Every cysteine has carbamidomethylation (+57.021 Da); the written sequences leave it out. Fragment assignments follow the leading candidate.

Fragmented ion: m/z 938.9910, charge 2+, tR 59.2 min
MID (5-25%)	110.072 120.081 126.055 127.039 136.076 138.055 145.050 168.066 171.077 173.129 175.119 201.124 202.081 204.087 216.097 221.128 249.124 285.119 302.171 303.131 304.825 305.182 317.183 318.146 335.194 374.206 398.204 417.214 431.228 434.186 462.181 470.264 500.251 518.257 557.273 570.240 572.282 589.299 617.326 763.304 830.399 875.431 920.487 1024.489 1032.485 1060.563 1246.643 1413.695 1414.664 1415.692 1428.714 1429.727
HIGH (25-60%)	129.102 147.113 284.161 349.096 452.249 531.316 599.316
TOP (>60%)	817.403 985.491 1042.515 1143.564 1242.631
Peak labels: 147.113 y(1) +K; 305.182 y(3) +GT; 817.403 y(8); 985.491 y(10) +PA; 1042.515 y(11) +G; 1143.564 y(12) +T; 572.282 y(12)++; 1242.631 y(13) +V; 1428.714 y(15) +SV; 201.124 b(2) +SL; 302.171 b(3) +T; 1060.563 b(11); 129.102 y(1)-H2O; 284.161 b(3)-H2O; 431.228 b(4)-H2O; 518.257 b(5)-H2O; 617.326 b(6)-H2O; 173.129 a(2); 216.097 internal SQ; 221.128 internal TF-CO; 249.124 internal TF; 120.081 immonium F; 1429.727 y(15) isotope
Best candidate: SLTFSVVTGPAPSQEAGTK, 99%
Mods: none; Formula: C82H133N21O29; Calculated monoisotopic mass: 1875.9578 Da; Error: +5.1 ppm; Intensity explained: 52%; Bond coverage: 10 of 18; Source protein: Protein-glutamine gamma-glutamyltransferase 2 (TGM2, P21980); Protein positions: 56-74; Species: Homo sapiens; Precursor neutral mass: 1875.967 Da; Order not shown by the fragments: S1-L2, S5-V6, P10-A11, P12-A16, G17-T18

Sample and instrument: Derived from Homo sapiens. Acquired with HCD fragmentation.